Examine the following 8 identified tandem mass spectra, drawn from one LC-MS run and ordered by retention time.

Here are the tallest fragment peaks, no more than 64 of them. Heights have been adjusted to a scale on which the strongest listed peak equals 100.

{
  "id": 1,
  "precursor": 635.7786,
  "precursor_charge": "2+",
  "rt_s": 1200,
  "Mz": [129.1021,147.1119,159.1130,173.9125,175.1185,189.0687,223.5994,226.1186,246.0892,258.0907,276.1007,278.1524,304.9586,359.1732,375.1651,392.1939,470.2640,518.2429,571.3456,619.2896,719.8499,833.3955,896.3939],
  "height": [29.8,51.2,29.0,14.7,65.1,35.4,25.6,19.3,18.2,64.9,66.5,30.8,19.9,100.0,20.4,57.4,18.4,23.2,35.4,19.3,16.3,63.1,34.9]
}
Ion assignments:
- 147.1119: y_1 +K
- 518.2429: y_4 +HSM[+15.9949]
- 896.3939: y_8
- 189.0687: b_2 +MG
- 276.1007: b_3 +S
- 375.1651: b_4 +V
- 129.1021: y_1-H2O
- 258.0907: b_3-H2O
Best candidate: MGSVSSGFHSM[+15.9949]K
Reliability: fairly high
Protein's organism: Mus musculus
Precursor neutral mass: 1269.543 Da

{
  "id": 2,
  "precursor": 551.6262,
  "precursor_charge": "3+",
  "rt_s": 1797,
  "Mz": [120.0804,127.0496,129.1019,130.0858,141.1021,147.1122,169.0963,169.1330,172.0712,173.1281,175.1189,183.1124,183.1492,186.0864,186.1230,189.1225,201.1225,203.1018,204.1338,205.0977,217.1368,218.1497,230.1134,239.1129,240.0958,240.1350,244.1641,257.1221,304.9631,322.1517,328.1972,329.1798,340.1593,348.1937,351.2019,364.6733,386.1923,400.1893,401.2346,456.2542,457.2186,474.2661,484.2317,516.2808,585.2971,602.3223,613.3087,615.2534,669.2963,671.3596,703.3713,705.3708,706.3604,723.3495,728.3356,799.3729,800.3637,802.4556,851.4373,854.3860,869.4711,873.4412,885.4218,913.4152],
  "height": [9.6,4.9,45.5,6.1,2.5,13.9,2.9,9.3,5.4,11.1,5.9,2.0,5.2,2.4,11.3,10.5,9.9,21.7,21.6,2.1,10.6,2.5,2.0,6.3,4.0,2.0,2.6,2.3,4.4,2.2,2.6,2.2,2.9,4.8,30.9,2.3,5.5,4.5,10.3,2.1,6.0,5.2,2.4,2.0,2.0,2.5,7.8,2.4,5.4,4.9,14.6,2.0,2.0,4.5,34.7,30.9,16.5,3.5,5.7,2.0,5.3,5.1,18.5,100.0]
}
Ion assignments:
- 147.1122: y_1 +K
- 218.1497: y_2 +A
- 474.2661: y_4 +QQ
- 602.3223: y_5 +Q
- 703.3713: y_6 +T
- 172.0712: b_2 +GN
- 851.4373: b_8
- 129.1019: y_1-H2O
- 130.0858: y_1-NH3
- 201.1225: y_2-NH3
- 328.1972: y_3-H2O
- 329.1798: y_3-NH3
- 456.2542: y_4-H2O
- 585.2971: y_5-NH3
- 705.3708: b_7-H2O
Best candidate: GNLTHSLQVTQQQAK
Reliability: fairly high
Protein's organism: Mus musculus
Precursor neutral mass: 1651.857 Da

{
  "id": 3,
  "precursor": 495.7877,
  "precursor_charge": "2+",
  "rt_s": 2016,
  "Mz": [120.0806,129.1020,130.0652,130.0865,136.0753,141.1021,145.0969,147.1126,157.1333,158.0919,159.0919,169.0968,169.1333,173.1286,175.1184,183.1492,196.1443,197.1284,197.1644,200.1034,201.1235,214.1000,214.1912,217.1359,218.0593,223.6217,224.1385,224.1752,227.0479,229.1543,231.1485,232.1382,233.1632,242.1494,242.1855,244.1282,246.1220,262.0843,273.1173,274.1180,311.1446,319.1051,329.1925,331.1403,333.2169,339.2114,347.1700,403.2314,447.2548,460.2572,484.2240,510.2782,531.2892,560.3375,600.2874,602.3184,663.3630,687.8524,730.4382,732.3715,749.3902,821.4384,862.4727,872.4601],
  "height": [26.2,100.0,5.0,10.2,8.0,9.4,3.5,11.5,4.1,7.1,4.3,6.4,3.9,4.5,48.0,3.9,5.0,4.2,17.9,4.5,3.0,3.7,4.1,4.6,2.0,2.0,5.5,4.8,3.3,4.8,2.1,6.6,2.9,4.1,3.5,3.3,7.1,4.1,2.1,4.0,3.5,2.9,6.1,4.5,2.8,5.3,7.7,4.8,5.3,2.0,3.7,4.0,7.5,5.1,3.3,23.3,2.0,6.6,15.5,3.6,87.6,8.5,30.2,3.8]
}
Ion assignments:
- 175.1184: y_1 +R
- 403.2314: y_3 +LD
- 531.2892: y_4 +Q
- 602.3184: y_5 +A
- 749.3902: y_6 +F
- 862.4727: y_7 +I
- 242.1855: b_2 +KI
- 158.0919: y_1-NH3
- 273.1173: y_2-NH3
- 732.3715: y_6-NH3
- 224.1752: b_2-H2O
- 214.1912: a_2
- 200.1034: int AQ
- 242.1494: int QL
- 347.1700: int FAQ
- 460.2572: int IFAQ
- 120.0806: immonium F
Best candidate: KIFAQLDR
Reliability: high
Protein's organism: Mus musculus
Precursor neutral mass: 989.561 Da

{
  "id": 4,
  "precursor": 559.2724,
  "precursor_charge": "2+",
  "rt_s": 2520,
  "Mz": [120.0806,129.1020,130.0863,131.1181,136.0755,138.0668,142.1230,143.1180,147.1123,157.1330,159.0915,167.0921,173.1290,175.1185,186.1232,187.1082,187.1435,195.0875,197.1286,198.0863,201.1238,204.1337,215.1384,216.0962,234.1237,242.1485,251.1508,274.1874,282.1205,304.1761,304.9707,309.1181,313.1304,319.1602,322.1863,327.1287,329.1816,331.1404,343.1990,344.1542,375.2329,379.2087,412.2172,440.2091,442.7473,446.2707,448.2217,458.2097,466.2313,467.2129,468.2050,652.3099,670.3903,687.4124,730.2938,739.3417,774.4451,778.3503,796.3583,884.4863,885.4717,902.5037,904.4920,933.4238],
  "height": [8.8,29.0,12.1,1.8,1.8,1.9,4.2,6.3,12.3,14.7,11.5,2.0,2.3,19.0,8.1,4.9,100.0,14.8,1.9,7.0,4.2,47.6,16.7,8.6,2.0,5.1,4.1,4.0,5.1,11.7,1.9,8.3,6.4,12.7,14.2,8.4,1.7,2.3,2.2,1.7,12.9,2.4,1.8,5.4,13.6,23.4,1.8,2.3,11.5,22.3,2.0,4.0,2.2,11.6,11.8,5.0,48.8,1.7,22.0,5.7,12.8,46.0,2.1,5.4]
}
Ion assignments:
- 147.1123: y_1 +K
- 204.1337: y_2 +G
- 319.1602: y_3 +D
- 466.2313: y_4 +F
- 739.3417: y_6 +SW
- 796.3583: y_7 +G
- 933.4238: y_8 +H
- 467.2129: y_8++
- 322.1863: b_3 +ALH
- 379.2087: b_4 +G
- 652.3099: b_6 +SW
- 129.1020: y_1-H2O
- 130.0863: y_1-NH3
- 186.1232: y_2-H2O
- 187.1082: y_2-NH3
- 778.3503: y_7-H2O
- 458.2097: y_8-H2O++
- 304.1761: b_3-H2O
- 157.1330: a_2
- 282.1205: int HGS
- 313.1304: int GSW-H2O
- 331.1404: int GSW
- 120.0806: immonium F
- 159.0915: immonium W
Best candidate: ALHGSWFDGK
Reliability: high
Protein's organism: Mus musculus
Precursor neutral mass: 1116.530 Da

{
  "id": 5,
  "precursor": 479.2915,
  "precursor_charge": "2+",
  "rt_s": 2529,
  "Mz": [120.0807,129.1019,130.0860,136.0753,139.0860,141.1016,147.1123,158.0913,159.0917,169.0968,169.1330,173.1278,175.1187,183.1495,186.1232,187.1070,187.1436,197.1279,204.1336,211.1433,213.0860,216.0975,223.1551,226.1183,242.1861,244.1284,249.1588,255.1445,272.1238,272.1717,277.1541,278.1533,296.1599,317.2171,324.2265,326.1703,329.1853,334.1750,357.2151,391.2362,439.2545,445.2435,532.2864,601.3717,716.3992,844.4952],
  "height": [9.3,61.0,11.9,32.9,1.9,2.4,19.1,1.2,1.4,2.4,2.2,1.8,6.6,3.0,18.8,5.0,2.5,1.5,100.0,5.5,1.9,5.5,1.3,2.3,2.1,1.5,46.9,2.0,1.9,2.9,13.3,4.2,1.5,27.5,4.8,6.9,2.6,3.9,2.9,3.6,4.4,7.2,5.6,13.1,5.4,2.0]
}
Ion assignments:
- 147.1123: y_1 +K
- 278.1533: y_2 +M
- 391.2362: y_3 +L
- 601.3717: y_5 +PL
- 716.3992: y_6 +D
- 844.4952: y_7 +K
- 242.1861: b_2 +LK
- 357.2151: b_3 +D
- 129.1019: y_1-H2O
- 130.0860: y_1-NH3
Best candidate: LKDPLLMK
Reliability: fairly high
Protein's organism: Mus musculus
Precursor neutral mass: 956.568 Da

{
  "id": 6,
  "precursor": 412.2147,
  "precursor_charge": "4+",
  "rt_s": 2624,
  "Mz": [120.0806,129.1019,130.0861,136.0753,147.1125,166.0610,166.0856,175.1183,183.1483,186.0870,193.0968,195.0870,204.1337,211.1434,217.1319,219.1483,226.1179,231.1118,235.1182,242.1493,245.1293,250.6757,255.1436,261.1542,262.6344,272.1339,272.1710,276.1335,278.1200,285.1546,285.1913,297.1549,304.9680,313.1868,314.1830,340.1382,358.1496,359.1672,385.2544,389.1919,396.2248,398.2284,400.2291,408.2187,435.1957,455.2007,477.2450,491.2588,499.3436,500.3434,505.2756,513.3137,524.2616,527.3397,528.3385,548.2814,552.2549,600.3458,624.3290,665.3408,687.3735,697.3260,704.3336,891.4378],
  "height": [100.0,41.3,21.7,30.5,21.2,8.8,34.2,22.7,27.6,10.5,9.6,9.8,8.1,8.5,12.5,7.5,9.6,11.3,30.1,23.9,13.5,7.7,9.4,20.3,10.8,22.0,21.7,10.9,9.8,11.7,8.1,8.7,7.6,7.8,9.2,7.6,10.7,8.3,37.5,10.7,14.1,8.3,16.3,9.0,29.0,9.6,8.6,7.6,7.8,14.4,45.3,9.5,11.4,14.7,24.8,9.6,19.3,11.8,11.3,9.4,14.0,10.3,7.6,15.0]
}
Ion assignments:
- 147.1125: y_1 +K
- 261.1542: y_2 +N
- 408.2187: y_3 +F
- 505.2756: y_4 +P
- 491.2588: y_8++
- 211.1434: b_2 +LP
- 665.3408: b_6
- 129.1019: y_1-H2O
- 130.0861: y_1-NH3
- 183.1483: a_2
- 358.1496: int HGY
- 359.1672: int PFN
- 389.1919: int PPHG
- 455.2007: int PHGY
- 477.2450: int PLEH
- 552.2549: int PPHGY
- 120.0806: immonium F
- 136.0753: immonium Y
Best candidate: LPPHGYPLEHPFNK
Reliability: fairly high
Protein's organism: Mus musculus
Precursor neutral mass: 1644.830 Da

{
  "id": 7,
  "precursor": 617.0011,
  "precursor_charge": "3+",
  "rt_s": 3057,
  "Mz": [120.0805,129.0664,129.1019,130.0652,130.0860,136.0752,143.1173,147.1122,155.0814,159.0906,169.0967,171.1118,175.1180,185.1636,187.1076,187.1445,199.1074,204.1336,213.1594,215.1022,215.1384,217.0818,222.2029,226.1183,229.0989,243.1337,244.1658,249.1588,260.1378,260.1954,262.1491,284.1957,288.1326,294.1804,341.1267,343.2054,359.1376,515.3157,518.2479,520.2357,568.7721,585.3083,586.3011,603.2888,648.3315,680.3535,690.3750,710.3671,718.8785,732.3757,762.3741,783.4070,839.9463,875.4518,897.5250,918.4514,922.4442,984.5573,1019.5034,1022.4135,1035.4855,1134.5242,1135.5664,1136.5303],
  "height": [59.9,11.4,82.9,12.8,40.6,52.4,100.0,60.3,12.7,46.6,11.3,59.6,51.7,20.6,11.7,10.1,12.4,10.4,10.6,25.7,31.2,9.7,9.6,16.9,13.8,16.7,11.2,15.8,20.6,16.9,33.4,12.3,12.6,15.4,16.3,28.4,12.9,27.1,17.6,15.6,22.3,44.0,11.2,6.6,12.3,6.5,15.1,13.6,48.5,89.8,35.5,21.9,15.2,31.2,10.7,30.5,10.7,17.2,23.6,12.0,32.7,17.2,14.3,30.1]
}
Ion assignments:
- 147.1122: y_1 +K
- 260.1954: y_2 +L
- 515.3157: y_5 +PGT
- 690.3750: y_12++
- 718.8785: y_13++ +G
- 783.4070: y_14++ +E
- 839.9463: y_15++ +L
- 171.1118: b_2 +GI
- 284.1957: b_3 +L
- 129.1019: y_1-H2O
- 130.0860: y_1-NH3
- 249.1588: y_5-H2O++
- 710.3671: y_13-NH3++
- 143.1173: a_2
- 120.0805: immonium F
Best candidate: GILEGPFTHRPEPGTLK
Reliability: high
Protein's organism: Mus musculus
Precursor neutral mass: 1847.981 Da

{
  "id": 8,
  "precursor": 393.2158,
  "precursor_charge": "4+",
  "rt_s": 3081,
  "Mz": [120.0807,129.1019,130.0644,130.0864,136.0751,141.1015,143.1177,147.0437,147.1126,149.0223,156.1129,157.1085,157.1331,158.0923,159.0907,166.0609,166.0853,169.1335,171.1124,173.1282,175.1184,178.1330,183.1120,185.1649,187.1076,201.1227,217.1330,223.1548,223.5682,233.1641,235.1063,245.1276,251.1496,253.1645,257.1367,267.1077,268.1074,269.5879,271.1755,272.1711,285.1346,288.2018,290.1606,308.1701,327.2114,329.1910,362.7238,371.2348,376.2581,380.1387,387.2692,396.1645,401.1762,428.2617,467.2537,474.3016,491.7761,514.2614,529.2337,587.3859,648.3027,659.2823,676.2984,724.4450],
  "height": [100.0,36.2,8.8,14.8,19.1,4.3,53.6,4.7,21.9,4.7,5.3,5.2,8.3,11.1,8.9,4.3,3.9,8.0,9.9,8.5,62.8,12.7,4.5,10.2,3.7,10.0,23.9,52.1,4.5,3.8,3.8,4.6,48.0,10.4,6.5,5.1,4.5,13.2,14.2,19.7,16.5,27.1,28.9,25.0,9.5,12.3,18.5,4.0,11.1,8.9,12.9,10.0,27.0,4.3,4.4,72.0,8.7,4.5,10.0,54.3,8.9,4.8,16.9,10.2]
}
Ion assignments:
- 175.1184: y_1 +R
- 288.2018: y_2 +I
- 387.2692: y_3 +V
- 474.3016: y_4 +S
- 587.3859: y_5 +I
- 724.4450: y_6 +H
- 362.7238: y_6++
- 467.2537: y_11+++
- 171.1124: b_2 +GL
- 327.2114: b_3 +R
- 157.1085: y_1-H2O
- 158.0923: y_1-NH3
- 271.1755: y_2-NH3
- 491.7761: y_8-NH3++
- 143.1177: a_2
- 173.1282: int IS-CO
- 183.1120: int IS-H2O
- 187.1076: int SV
- 201.1227: int IS
- 223.1548: int HI-CO
- 251.1496: int HI
- 257.1367: int FH-CO
- 285.1346: int FH
- 401.1762: int RED
- 514.2614: int LRED
- 529.2337: int REDQ
- 120.0807: immonium F
Best candidate: GLREDQFHISVIR
Reliability: high
Protein's organism: Mus musculus
Precursor neutral mass: 1568.834 Da

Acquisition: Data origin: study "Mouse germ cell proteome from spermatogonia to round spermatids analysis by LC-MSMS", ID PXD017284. Sample: Mus musculus. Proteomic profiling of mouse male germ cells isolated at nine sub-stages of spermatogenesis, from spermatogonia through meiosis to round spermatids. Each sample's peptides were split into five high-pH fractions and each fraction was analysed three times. The sample: material: male germ cells; fraction: fraction 4. The protease here was trypsin. The peptide ions were fragmented by HCD; the mass spectrometer was Q Exactive HF.